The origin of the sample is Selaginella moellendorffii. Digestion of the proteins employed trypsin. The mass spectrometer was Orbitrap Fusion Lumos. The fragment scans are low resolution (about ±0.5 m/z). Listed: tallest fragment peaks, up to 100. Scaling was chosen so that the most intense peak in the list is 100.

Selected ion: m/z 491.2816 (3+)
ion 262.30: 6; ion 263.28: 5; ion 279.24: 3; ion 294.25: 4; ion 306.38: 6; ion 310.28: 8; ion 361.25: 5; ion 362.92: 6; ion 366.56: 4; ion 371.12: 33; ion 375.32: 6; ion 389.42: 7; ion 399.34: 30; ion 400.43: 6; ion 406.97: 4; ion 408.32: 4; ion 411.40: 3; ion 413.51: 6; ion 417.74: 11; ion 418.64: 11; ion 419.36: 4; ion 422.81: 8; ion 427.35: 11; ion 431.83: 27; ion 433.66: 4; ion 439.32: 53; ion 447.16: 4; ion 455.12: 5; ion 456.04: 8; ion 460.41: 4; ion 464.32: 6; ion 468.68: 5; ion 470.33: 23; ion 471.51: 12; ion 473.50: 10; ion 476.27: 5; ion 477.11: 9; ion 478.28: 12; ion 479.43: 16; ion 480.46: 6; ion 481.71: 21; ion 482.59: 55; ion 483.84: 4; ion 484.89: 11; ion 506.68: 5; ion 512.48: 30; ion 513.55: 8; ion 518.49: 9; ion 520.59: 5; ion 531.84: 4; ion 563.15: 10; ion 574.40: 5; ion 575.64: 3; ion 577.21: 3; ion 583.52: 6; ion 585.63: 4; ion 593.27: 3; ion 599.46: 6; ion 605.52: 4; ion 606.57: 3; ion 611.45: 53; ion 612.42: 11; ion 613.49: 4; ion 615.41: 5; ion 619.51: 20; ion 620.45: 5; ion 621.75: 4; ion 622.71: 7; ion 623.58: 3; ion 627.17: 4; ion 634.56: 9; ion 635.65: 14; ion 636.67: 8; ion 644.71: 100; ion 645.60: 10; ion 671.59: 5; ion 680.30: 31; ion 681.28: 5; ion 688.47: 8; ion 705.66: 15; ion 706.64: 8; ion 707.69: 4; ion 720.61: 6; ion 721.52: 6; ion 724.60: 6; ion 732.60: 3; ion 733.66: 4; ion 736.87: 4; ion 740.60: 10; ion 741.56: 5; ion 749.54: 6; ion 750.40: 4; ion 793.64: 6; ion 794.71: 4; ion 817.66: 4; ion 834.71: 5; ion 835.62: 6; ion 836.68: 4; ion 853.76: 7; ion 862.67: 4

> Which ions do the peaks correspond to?
518.49,y4+
619.51,y5+
563.15,y10++
644.71,y11++
680.30,y12++
740.60,b7+
371.12,b7++
427.35,b8++
620.45,y5+ M+1
741.56,b7+ M+1

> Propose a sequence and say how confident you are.
LAYLHAAITETLR
Certainty: 95%

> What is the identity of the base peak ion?
The ion observed at m/z 644.71 is y11++. It represents the last 11 residues (YLHAAITETLR), charge 2+.

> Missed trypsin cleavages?
Count: 0.